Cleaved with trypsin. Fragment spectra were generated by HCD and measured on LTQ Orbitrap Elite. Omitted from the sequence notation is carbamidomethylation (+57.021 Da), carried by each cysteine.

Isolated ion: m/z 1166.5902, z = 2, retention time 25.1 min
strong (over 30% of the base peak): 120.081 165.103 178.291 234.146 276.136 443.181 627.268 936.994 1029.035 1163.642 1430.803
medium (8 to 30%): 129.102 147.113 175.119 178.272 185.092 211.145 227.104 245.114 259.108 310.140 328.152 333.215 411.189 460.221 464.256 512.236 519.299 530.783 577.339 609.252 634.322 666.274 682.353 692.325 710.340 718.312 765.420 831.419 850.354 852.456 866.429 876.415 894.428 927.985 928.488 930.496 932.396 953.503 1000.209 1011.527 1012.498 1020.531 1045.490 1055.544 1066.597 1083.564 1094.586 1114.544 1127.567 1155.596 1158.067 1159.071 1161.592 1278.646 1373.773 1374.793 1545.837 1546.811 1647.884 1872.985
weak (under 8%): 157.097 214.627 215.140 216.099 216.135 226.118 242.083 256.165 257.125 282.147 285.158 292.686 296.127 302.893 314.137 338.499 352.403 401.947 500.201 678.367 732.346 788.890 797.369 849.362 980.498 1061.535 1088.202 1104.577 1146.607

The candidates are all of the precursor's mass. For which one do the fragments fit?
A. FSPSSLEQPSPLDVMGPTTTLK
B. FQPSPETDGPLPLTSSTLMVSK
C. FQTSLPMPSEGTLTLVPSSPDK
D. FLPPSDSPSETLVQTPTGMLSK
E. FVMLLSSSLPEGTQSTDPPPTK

Result: B, FQPSPETDGPLPLTSSTLMVSK.

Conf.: 99%
Peaks accounted for:
120.081 → Imm-F
129.102 → y1-H2O
147.113 → y1
157.097 → int(PS-CO)
185.092 → int(PS)
211.145 → int(PL)
215.140 → int(LT)
216.135 → y2-H2O
226.118 → int(QP)
227.104 → int(PE)
234.146 → y2
259.108 → b2-NH3
276.136 → b2
282.147 → int(PSP)
296.127 → int(SPE-H2O)
310.140 → int(PET-H2O)
314.137 → int(SPE)
328.152 → int(PET)
333.215 → y3
411.189 → int(PSPE)
443.181 → int(PETD)
460.221 → b4
464.256 → y4
500.201 → int(PETDG)
512.236 → int(PSPET)
577.339 → y5
627.268 → int(PSPETD)
765.420 → y7
852.456 → y8
927.985 → y18-H2O++
928.488 → y18-NH3++
936.994 → y18++
953.503 → y9
980.498 → y19++
1020.531 → y20-NH3++
1029.035 → y20++
1066.597 → y10
1146.607 → y11-NH3
1163.642 → y11
1373.773 → y13
1430.803 → y14
1545.837 → y15
1872.985 → y18